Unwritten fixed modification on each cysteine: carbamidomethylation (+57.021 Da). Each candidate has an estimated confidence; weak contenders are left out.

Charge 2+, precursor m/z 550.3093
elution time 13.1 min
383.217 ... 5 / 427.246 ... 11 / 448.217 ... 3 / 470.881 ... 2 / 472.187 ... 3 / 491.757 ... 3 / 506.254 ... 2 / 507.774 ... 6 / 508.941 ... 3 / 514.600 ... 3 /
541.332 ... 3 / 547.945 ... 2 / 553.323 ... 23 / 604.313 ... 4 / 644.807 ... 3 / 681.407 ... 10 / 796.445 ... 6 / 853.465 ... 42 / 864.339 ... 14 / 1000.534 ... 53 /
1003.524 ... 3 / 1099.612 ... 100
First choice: VFGDKGIHAR 99%
PTMs: none; Elemental formula: C49H78N16O13; Monoisotopic mass: 1098.5934 Da; Bonds covered: 6 of 9; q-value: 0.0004; Source protein: Endoribonuclease L-PSP/chorismate mutase-like domain-containing protein (P43SY_005831, A0AAD5LQT4); Protein positions: 137-146; Neutral mass: 1098.604 Da
Labelled peaks: 383.217: y3; 448.217: internal FGDK; 553.323: y5; 604.313: b6; 796.445: y7; 853.465: y8; 1000.534: y9

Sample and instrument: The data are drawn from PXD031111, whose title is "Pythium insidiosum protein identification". Sample from Pythium sp. PV So7. Recorded for this sample: strain: Pi-S; material: cell-free culture filtrate; medium: Sabouraud dextrose broth; time: 7 days; treatment: 37 °C (body temperature). Enzyme: trypsin. Note that the instrument was Bruker Daltonics micrOTOF series.